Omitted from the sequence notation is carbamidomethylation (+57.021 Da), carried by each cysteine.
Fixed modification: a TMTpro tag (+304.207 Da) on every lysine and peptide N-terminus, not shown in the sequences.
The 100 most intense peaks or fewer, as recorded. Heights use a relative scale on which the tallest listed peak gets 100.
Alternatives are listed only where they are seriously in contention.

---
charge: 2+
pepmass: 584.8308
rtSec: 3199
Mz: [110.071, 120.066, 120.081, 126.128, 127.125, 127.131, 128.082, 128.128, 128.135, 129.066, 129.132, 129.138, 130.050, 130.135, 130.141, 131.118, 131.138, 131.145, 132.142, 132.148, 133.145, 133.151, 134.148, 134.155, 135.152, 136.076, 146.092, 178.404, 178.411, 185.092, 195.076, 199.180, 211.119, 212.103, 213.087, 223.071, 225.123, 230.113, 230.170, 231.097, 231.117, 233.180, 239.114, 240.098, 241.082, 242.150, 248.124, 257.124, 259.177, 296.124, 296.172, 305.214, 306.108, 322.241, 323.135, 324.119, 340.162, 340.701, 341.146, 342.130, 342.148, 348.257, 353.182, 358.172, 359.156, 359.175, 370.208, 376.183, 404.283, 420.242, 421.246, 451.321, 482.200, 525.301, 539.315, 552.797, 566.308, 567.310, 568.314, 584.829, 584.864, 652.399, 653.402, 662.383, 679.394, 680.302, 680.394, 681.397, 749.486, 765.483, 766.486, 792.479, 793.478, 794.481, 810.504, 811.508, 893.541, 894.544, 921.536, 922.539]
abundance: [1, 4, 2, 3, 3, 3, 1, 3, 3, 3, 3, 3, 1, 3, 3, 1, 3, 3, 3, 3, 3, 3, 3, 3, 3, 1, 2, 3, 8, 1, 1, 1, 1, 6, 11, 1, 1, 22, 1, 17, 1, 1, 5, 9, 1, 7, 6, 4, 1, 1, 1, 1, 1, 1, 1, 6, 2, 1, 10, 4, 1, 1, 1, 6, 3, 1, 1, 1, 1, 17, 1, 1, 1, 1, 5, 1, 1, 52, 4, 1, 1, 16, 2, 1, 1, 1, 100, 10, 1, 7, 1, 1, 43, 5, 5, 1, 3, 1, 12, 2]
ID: DFLLQQT (0.99)
Monoisotopic mass: 1167.6460 Da; Precursor mass error: +0.9 ppm; Explained intensity: 80%; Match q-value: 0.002; Protein: Lactoylglutathione lyase (GLO1, Q04760); Location: 29-35; Specificity: one end was not made by the enzyme
Peak labels: 680.394 b3, 567.310 b2, 793.478 b4, 230.113 y2-H2O, 420.242 b1, 231.097 y2-NH3, 652.399 a3, 921.536 b5, 681.397 b3 iso1, 765.483 a4, 242.150 int. LQ, 358.172 y3-H2O, 248.124 y2, 539.315 a2, 794.481 b4 iso1, 257.124 int. QQ, 568.314 b2 iso1, 120.066 y1, 131.138 reporter ion, 133.151 reporter ion, 133.145 reporter ion, 131.145 reporter ion, 129.132 reporter ion, 134.148 reporter ion, 130.135 reporter ion, 132.148 reporter ion, 130.141 reporter ion, 128.135 reporter ion, 893.541 a5, 134.155 reporter ion, 127.131 reporter ion, 127.125 reporter ion, 132.142 reporter ion, 129.138 reporter ion, 128.128 reporter ion, 126.128 reporter ion, 135.152 reporter ion, 359.156 y3-NH3, 120.081 imm(F), 653.402 a3 iso1, 922.539 b5 iso1, 305.214 tag ion, 662.383 b3-H2O, 370.208 int. LQQ, 376.183 y3, 231.117 y2-H2O iso1, 766.486 a4 iso1, 894.544 a5 iso1, 584.829 precursor++, 421.246 b1 iso1, 359.175 y3-H2O iso1

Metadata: Organism(s): Homo sapiens. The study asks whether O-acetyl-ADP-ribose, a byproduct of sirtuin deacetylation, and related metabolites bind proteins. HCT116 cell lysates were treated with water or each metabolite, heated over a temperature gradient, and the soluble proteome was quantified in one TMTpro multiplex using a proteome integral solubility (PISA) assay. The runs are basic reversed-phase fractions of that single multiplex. Conditions of this sample: strain: HCT116; material: cell lysate; extract: soluble fraction after 48-58 °C heat gradient; multiplexed treatments: water control, O-acetyl-ADP-ribose, ADP-ribose, nicotinamide, NAD, AMP (1 mM each). Digestion protease: trypsin. Instrument: Orbitrap Fusion Lumos, HCD.